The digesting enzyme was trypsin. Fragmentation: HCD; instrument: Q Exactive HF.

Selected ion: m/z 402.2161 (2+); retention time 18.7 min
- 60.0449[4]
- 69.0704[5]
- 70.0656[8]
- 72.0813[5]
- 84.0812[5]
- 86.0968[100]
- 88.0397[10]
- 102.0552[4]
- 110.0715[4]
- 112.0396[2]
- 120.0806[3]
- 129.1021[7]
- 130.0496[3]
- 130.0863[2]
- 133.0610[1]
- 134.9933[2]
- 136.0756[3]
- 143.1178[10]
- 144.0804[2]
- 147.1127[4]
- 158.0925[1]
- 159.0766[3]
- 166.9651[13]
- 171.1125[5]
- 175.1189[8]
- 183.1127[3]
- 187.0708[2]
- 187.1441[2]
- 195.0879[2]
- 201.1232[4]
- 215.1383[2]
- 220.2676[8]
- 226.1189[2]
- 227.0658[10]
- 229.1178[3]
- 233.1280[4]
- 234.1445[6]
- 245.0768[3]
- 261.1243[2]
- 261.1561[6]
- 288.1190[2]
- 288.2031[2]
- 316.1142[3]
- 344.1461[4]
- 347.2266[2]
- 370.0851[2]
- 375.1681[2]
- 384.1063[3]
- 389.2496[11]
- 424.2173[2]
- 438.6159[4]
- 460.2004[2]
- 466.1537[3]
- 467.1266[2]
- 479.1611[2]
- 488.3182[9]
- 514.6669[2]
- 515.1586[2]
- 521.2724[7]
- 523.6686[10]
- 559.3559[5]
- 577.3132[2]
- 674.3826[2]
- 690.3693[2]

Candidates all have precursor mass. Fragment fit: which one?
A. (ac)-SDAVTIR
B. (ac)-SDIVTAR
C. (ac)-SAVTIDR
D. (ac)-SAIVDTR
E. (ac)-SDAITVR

Candidate A. Compare the matched b and y ions: 9 for A, 5 for B, 3 for C, 3 for D and 7 for E.

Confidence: 99%
Ion assignments: immonium L/I (86.0968), y3 (389.2496), int(AV-CO) (143.1178), b2-H2O (227.0658), immonium D (88.0397), y4 (488.3182), y1 (175.1189), immonium V (72.0813), int(AV) (171.1125), y5 (559.3559), int(VT) (201.1232), immonium S (60.0449), a1 (102.0552), b2 (245.0768), b3 (316.1142), b1 (130.0496), int(DA-CO) (159.0766), int(VT-H2O) (183.1127), int(TI) (215.1383), int(TI-CO) (187.1441), int(DA) (187.0708), y2 (288.2031), y6 (674.3826), a3 (288.1190), y1-NH3 (158.0925)